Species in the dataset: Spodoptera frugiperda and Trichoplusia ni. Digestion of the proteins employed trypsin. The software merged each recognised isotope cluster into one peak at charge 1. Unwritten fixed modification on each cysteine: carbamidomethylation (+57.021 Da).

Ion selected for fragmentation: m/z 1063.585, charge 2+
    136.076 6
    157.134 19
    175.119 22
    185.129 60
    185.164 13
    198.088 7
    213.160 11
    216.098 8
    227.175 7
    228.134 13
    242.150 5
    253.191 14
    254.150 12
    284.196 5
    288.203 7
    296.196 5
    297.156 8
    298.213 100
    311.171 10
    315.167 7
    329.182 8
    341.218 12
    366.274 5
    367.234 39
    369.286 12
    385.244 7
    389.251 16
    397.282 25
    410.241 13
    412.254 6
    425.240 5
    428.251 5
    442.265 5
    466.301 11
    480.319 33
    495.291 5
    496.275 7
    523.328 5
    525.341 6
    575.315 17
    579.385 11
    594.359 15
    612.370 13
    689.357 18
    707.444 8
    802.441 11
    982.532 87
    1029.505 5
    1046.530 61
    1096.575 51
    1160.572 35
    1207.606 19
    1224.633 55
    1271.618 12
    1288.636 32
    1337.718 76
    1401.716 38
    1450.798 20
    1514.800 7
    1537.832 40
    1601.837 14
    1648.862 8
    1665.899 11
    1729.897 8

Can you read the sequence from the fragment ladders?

The neutral mass of the precursor (m/z 1063.585, 2+) is 2125.155 Da.

y series, C-terminal end first, starting from the mass of water plus a proton (19.018):
y1 175.119: +156.101 = R
y2 288.203: +113.084 = L/I
y3 389.251: +101.048 = T
y ion 575.315: +186.064 = a gap that may be W, or A + D, or E + G (this step gives no order)
y ion 689.357: +114.042 = N
y ion 802.441: +113.084 = L/I
y ion 1046.530: +244.089 = a gap that may be D + E, or M(+15.99) + P (this step gives no order)
y ion 1160.572: +114.042 = N
y ion 1288.636: +128.064 = Q
y ion 1401.716: +113.080 = L/I
y ion 1514.800: +113.084 = L/I
y ion 1601.837: +87.037 = S
y ion 1729.897: +128.060 = Q
Going from the last y ion to the whole peptide (MH+): 396.27 = a stretch that the mass alone does not identify

From a start of one proton (1.007), the b ions read from the N-terminal end:
b2 185.129: +184.122 = a gap that may be A + L/I (this step gives no order)
b3 298.213: +113.084 = L/I
b4 397.282: +99.069 = V
b5 525.341: +128.059 = Q
b6 612.370: +87.029 = S

So far the sequence reads {184.122}LVQSLLQN{244.089}LN{186.064}TLR, with masses in place of the unread parts. Read L as L or I.

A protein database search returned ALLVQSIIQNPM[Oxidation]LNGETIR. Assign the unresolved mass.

AL weighs 184.121, for the gap of 184.122.
PM[Oxidation] weighs 244.088, for the gap of 244.089.
GE weighs 186.064, for the gap of 186.064.
Its calculated mass is 2125.157 Da, and the precursor gives 2125.155.

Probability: 95%
Peaks accounted for: {"y1": 175.119, "y2": 288.203, "y3": 389.251, "y5": 575.315, "y6": 689.357, "y7": 802.441, "y9": 1046.530, "y10": 1160.572, "y11": 1288.636, "y12": 1401.716, "y13": 1514.800, "y14": 1601.837, "y15": 1729.897, "b2": 185.129, "b3": 298.213, "b4": 397.282, "b5": 525.341, "b6": 612.370, "y9-CH4SO": 982.532, "y9-NH3": 1029.505, "y10-CH4SO": 1096.575, "y11-CH4SO": 1224.633, "y12-CH4SO": 1337.718, "y13-CH4SO": 1450.798, "y14-CH4SO": 1537.832, "y15-CH4SO": 1665.899, "b6-H2O": 594.359, "b7-H2O": 707.444, "a2": 157.134, "a4": 369.286, "int LV-CO": 185.164, "int QS-H2O": 198.088, "int LV": 213.160, "int QS": 216.098, "int LL": 227.175, "int VQ": 228.134, "int IQ": 242.150, "int VQS-H2O": 297.156, "int QSI-H2O": 311.171, "int VQS": 315.167, "int QSI": 329.182, "int LVQ": 341.218, "int LVQS": 428.251, "int QSII": 442.265}